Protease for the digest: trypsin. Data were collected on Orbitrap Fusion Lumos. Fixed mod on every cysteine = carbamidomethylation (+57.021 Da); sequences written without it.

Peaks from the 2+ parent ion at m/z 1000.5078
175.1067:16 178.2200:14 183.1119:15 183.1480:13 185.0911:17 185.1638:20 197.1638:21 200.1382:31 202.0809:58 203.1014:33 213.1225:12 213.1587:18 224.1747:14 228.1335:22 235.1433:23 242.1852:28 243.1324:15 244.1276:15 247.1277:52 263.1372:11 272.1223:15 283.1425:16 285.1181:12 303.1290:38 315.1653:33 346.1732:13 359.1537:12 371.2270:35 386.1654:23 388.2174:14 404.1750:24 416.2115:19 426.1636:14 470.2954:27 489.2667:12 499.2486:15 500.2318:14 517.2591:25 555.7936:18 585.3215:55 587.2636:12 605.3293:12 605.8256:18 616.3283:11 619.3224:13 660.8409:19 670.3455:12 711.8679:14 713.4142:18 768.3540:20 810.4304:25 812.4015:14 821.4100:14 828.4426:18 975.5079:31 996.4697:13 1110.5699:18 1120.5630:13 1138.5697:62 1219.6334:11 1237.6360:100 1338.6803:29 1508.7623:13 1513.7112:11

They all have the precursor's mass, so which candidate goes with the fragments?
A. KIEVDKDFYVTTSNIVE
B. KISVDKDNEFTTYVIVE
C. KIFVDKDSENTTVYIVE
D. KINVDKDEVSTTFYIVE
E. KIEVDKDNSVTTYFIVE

KIEVDKDFYVTTSNIVE, listed as A. Matched b and y ions by option: 12 for A, 2 for B, 2 for C, 3 for D and 8 for E.

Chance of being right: 99%
Peak annotations: 175.1067 = internal TT-CO, 185.0911 = internal TT-H2O, 185.1638 = internal IV-CO, 200.1382 = internal NI-CO, 202.0809 = internal SN, 203.1014 = internal TT, 213.1587 = internal IV, 224.1747 = b2-H2O, 228.1335 = internal NI, 235.1433 = internal YV-CO, 242.1852 = b2, 243.1324 = internal IE, 244.1276 = internal DK, 247.1277 = y2, 263.1372 = internal YV, 285.1181 = internal TSN-H2O, 303.1290 = internal TSN, 315.1653 = internal SNI, 359.1537 = internal DKD, 371.2270 = b3, 404.1750 = internal TTSN, 416.2115 = internal TSNI, 426.1636 = internal DFY, 470.2954 = b4, 585.3215 = b5, 619.3224 = b10++, 660.8409 = b11-H2O++, 713.4142 = b6, 810.4304 = b7-H2O, 812.4015 = b14-NH3++, 828.4426 = b7, 975.5079 = b8, 1110.5699 = a9, 1120.5630 = b9-H2O, 1138.5697 = b9, 1219.6334 = b10-H2O, 1237.6360 = b10, 1338.6803 = b11, 1508.7623 = b13-H2O